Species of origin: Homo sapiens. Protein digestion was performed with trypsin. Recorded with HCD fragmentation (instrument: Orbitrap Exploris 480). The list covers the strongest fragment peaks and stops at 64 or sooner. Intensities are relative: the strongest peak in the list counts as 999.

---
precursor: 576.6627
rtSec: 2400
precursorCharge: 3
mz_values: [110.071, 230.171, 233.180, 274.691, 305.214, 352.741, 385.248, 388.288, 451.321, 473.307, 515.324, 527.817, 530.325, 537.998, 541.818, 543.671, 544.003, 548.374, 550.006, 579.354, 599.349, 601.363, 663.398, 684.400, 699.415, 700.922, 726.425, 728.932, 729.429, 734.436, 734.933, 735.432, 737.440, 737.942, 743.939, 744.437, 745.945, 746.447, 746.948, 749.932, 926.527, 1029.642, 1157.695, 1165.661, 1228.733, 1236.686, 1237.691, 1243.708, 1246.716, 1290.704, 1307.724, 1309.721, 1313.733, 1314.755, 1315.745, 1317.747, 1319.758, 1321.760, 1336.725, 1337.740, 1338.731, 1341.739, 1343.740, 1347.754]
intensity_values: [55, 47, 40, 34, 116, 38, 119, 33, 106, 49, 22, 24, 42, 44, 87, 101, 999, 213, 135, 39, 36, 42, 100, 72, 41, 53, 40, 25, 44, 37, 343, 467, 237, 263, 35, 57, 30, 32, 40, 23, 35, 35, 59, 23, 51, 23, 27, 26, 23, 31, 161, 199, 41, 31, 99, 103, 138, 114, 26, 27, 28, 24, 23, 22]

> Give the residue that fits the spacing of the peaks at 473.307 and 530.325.
It works out to 57.018, which fits glycine (G) (residue mass 57.021).

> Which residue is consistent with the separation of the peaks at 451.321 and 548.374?
A residue mass of 97.053, that of proline (P), matches the observed gap of 97.053.

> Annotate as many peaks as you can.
{"y(1) +K[+304.2071]": 451.32, "y(2) +P": 548.37, "y(2)++": 274.69, "y(3)++ +R": 352.74, "b(2) +[+304.2071]-PA": 473.31, "b(3) +G": 530.33, "b(4) +A": 601.36, "y(6)-H3PO4": 1029.64, "y(6)-H3PO4++": 515.32, "y(8)-H3PO4": 1157.70, "y(8)-H3PO4++": 579.35, "y(9)-H3PO4": 1228.73, "b(5)-H3PO4": 684.40, "b(7)-H3PO4": 926.53, "b(8)-H3PO4++": 541.82, "prec-H3PO4+++": 544.00, "cleaved tag": 305.21}

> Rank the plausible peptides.
[+304.2071]-PAGAT[+79.9663]LERPK[+304.2071]
Confidence: very high

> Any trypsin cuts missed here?
Missed sites: 0.

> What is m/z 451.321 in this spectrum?
Assignment for m/z 451.321: y(1), i.e. the last residue (K), charge 1+.